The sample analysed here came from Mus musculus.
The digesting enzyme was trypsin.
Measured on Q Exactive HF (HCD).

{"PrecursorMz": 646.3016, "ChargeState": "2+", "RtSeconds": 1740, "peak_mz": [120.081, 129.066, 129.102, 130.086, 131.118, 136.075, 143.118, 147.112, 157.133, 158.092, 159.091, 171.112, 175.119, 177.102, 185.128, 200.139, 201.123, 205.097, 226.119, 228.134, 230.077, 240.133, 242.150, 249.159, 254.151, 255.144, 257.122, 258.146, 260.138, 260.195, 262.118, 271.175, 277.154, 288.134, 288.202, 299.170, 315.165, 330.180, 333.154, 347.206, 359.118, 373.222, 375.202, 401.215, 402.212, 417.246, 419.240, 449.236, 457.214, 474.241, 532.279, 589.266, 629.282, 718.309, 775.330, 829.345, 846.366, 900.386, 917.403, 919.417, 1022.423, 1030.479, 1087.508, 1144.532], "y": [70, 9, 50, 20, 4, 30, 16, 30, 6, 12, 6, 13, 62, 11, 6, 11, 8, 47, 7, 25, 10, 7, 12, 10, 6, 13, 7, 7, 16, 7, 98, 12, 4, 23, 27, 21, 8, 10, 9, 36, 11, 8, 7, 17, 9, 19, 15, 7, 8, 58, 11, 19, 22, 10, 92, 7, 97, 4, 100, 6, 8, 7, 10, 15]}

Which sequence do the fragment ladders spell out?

The precursor ion (m/z 646.3016, charge 2+) has a neutral mass of 1290.589 Da.

For the y series, read from the C-terminus and start from water plus a proton (19.018):
y1 175.119: +156.101 = R
y ion 474.241: +299.122 = a gap (residues unknown)
y ion 589.266: +115.025 = D
y ion 718.309: +129.043 = E
y ion 775.330: +57.021 = G
y ion 846.366: +71.036 = A
y ion 917.403: +71.037 = A
y ion 1030.479: +113.076 = L/I
y ion 1087.508: +57.029 = G
y ion 1144.532: +57.024 = G
The last y ion falls 147.06 short of MH+, which corresponds to F

b ladder from the N-terminus, baseline proton = 1.007:
b2 205.097: +204.090 = perhaps F + G (order unknown)
b3 262.118: +57.021 = G
b4 375.202: +113.084 = L/I

These steps get as far as FGGLAAGED{299.122}R, leaving the gaps open. I and L are not distinguished.

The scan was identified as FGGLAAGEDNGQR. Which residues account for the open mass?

Gap 299.122 -> NGQ (299.123)
Its calculated mass is 1290.595 Da, and the precursor gives 1290.589.

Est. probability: 0.99
Peak annotations: 120.081 [imm F], 129.066 [internal AG], 143.118 [internal GL-CO], 157.133 [internal LA-CO], 158.092 [y1-NH3], 171.112 [internal GL], 175.119 [y1], 177.102 [a2], 185.128 [internal LA], 205.097 [b2], 228.134 [internal GGL], 230.077 [internal DN], 242.150 [internal GLA], 262.118 [b3], 299.170 [internal GGLA], 347.206 [a4], 359.118 [internal EDN], 375.202 [b4], 457.214 [y4-NH3], 474.241 [y4], 589.266 [y5], 718.309 [y6], 775.330 [y7], 829.345 [y8-NH3], 846.366 [y8], 917.403 [y9], 1030.479 [y10], 1087.508 [y11], 1144.532 [y12]